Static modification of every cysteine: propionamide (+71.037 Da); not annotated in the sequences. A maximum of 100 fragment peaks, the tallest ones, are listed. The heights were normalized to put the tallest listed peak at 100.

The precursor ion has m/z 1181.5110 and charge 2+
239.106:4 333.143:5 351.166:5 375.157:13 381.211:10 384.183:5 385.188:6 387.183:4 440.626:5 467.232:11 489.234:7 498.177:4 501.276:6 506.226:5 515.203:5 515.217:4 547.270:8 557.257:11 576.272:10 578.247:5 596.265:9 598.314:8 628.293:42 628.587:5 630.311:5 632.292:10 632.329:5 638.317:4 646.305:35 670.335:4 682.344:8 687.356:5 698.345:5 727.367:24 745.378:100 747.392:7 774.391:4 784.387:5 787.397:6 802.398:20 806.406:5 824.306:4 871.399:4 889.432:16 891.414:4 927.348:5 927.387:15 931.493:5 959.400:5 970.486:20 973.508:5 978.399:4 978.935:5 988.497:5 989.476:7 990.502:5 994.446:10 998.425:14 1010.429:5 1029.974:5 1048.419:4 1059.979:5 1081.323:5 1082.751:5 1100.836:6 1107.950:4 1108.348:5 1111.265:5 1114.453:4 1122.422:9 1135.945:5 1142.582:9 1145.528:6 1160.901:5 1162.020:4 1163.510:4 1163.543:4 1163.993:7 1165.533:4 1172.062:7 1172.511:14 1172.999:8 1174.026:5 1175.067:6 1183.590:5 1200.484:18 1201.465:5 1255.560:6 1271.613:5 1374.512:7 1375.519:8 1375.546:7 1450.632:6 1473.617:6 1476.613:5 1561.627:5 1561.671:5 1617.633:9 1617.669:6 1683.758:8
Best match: SGTELSAVGSVCSDADCQEYAK
How sure: 0.99
Other contenders: none
Molecular formula: C95H152N26O40S2
Explained intensity: 49%
Backbone bonds with an ion: 11 of 21
Species: Homo sapiens
Interpreted peaks: 375.157 is b4, 381.211 is y3, 557.257 is b6-H2O, 628.293 is b7-H2O, 638.317 is y5, 646.305 is b7, 727.367 is b8-H2O, 745.378 is b8, 784.387 is b9-H2O, 802.398 is b9, 871.399 is b10-H2O, 889.432 is b10, 927.387 is y7, 970.486 is b11-H2O, 988.497 is b11, 994.446 is y18++, 998.425 is y8, 1172.511 is precursor-H2O++, 1172.999 is precursor-NH3++, 1200.484 is y10, 1374.512 is y11, 1375.519 is y11 iso1, 1473.617 is y12, 1617.669 is y14

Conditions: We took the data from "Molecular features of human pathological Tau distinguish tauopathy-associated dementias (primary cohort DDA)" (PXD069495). Material from Homo sapiens was analysed. Conditions of this sample: material: cerebral cortex; clinical group: Alzheimer disease; extract: sarkosyl-insoluble fraction. Proteins were proteolysed with trypsin. The data come from timsTOF Pro.